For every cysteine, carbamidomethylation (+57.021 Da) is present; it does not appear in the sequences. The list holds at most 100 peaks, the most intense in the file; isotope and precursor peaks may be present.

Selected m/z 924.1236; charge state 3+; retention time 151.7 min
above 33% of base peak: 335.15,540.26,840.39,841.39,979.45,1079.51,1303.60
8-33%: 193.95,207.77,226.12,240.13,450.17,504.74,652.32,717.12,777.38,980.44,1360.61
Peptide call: MPGTDAPGIPAALAFGPQVSDTLLDCR
Probability: 0.90
Calculated mass: 2769.3466 Da; Precursor mass error: +0.9 ppm; Intensity explained: 65%; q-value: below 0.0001; Taxon: Homo sapiens
Peaks accounted for: b9 at 840.39, y2 at 335.15, y8 at 979.45, b12 at 1079.51, b9 iso1 at 841.39, int. PAA at 240.13, y6 at 777.38, y3 at 450.17, int. PQ at 226.12, y11++ at 652.32

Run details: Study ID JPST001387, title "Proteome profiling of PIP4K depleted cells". Taxon: Homo sapiens. Sample conditions: strain: U2OS; material: cells. Digestion was done with trypsin. The instrument was Q Exactive.